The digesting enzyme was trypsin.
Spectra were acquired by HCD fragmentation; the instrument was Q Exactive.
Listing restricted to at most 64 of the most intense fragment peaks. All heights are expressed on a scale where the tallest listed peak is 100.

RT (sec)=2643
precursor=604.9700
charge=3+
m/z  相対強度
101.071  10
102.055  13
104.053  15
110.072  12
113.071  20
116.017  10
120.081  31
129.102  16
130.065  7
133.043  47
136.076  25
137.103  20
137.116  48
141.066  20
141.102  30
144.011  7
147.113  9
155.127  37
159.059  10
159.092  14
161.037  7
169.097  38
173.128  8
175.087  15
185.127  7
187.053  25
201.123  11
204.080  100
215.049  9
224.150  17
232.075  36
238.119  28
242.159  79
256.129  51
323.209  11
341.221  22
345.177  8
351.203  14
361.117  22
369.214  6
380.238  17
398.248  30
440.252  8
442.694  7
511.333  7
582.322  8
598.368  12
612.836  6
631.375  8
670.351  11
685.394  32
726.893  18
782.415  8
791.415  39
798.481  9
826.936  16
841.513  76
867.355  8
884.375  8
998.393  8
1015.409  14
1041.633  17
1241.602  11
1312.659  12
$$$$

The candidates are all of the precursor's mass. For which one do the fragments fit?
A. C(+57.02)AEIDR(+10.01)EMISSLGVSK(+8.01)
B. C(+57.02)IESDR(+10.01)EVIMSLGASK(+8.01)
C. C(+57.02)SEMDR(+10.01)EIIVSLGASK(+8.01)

Candidate A.

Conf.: 99%
Fragment ions: 102.06 is imm(E), 104.05 is imm(M), 113.07 is y2-NH3++, 133.04 is a1, 137.12 is y1-H2O, 155.13 is y1, 173.13 is int IS-CO, 201.12 is int IS, 204.08 is a2, 224.15 is y2-H2O, 232.08 is b2, 242.16 is y2, 345.18 is int SSLG, 361.12 is b3, 380.24 is y4-H2O, 398.25 is y4, 442.69 is b7++, 511.33 is y5, 598.37 is y6, 612.84 is y11++, 670.35 is y12++, 685.39 is y7, 726.89 is y13++, 782.42 is y14-H2O++, 791.42 is y14++, 798.48 is y8, 826.94 is y15++, 867.36 is b7-NH3, 884.38 is b7, 998.39 is b8-NH3, 1015.41 is b8